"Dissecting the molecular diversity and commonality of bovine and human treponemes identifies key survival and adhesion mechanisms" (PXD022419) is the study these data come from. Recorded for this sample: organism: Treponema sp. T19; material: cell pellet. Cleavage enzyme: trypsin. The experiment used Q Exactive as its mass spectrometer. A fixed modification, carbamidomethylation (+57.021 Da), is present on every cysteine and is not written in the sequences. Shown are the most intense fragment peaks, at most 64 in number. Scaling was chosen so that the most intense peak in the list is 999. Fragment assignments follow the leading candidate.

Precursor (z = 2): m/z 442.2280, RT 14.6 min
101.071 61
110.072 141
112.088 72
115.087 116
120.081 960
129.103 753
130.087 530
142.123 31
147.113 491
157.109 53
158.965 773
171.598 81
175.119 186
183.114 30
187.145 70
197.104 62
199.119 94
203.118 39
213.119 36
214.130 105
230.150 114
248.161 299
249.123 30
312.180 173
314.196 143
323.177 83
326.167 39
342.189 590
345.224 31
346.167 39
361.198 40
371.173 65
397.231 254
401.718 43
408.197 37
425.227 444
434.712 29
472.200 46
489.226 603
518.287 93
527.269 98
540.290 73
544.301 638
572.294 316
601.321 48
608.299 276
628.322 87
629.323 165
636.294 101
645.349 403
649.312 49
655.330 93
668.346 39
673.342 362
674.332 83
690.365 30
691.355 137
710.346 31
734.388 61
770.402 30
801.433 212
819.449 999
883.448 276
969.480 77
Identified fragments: 147.113 y1 +K | 248.161 y2 +T | 214.130 b2 +RG | 342.189 b3 +Q | 489.226 b4 +M[Oxidation] | 636.294 b5 +F | 129.103 y1-H2O | 130.087 y1-NH3 | 230.150 y2-H2O | 197.104 b2-NH3 | 425.227 b4-CH4SO | 472.200 b4-NH3 | 572.294 b5-CH4SO | 673.342 b6-CH4SO | 314.196 a3 | 608.299 a5 | 883.448 precursor | 101.071 imm(Q) | 112.088 imm(R-NH3) | 120.081 imm(F)
Proposed peptide: RGQM[Oxidation]FTK
Confidence in the match: 99%
Formula: C37H62N12O11S
Calculated monoisotopic mass: 882.4382 Da
Error: +3.7 ppm
Bonds covered: 5 of 6
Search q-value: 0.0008
Neutral mass: 882.441 Da